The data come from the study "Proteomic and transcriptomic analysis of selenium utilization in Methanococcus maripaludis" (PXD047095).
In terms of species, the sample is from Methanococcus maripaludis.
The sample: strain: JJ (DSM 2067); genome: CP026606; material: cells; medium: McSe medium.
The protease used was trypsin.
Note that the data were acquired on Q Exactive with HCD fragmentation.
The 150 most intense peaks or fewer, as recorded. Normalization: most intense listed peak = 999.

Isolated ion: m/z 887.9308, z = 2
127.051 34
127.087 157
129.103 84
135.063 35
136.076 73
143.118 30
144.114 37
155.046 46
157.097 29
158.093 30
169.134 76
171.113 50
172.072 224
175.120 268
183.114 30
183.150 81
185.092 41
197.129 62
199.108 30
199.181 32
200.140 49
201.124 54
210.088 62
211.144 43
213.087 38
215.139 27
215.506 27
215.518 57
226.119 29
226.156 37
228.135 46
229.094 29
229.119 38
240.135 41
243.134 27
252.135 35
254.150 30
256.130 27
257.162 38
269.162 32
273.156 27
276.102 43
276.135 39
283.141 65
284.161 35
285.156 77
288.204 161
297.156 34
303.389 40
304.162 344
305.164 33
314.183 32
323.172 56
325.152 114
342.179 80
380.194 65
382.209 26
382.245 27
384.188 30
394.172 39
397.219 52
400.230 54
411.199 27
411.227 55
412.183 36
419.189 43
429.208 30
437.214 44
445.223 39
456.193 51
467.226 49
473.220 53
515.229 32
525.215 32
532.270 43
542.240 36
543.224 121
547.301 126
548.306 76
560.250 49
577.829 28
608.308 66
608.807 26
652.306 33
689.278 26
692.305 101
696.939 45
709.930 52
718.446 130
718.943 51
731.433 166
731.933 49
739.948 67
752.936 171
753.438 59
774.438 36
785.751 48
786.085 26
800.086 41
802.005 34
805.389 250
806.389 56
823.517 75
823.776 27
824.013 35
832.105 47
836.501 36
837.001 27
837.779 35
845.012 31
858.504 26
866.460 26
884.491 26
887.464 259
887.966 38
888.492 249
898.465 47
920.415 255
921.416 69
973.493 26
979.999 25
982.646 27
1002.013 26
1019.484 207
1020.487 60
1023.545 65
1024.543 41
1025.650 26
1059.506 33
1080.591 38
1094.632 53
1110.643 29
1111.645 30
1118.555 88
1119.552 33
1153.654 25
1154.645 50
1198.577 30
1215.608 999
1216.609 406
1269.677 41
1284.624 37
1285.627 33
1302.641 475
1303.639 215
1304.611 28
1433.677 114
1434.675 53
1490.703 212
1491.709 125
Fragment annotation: y1 = 175.120, y2 = 304.162, y3 = 419.189, y4 = 532.270, y5 = 692.305, y6 = 805.389, y7 = 920.415, y8 = 1019.484, y9 = 1118.555, y10 = 1215.608, y10++ = 608.308, y11 = 1302.641, y12 = 1433.677, y13 = 1490.703, b2 = 172.072, b3 = 285.156, b4 = 342.179, b5 = 473.220, b6 = 560.250, y1-NH3 = 158.093, y10-NH3 = 1198.577, y11-H2O = 1284.624, b2-NH3 = 155.046, b4-NH3 = 325.152, b5-NH3 = 456.193, b6-H2O = 542.240, b6-NH3 = 543.224, a3 = 257.162, a4 = 314.183, a5 = 445.223, internal IG-CO = 143.118, internal SP-CO = 157.097, internal PV-CO = 169.134, internal IG = 171.113, internal SP = 185.092, internal PV = 197.129, internal NI-CO = 200.140, internal DL-CO = 201.124, internal NI = 228.135, internal DL = 229.119, internal GMS = 276.102, internal SPV = 284.161, internal PVVD = 411.227, y2 isotope = 305.164, y10++ isotope = 608.807, y6 isotope = 806.389, y7 isotope = 921.416, y8 isotope = 1020.487, y9 isotope = 1119.552, y10 isotope = 1216.609, y11-H2O isotope = 1285.627, y11 isotope = 1303.639, y12 isotope = 1434.675, y13 isotope = 1491.709
Ranked matches:
* GNIGMSPVVDLC[+57.0215]LDER | high, 99%
Modifications: carbamidomethylation on C12
Elemental formula: C73H123N21O26S2
Monoisotopic mass: 1773.8390 Da
Protein: F420-dependent methylenetetrahydromethanopterin dehydrogenase (mtd, Q6M099)
Species: Methanococcus maripaludis
Neutral mass: 1773.847 Da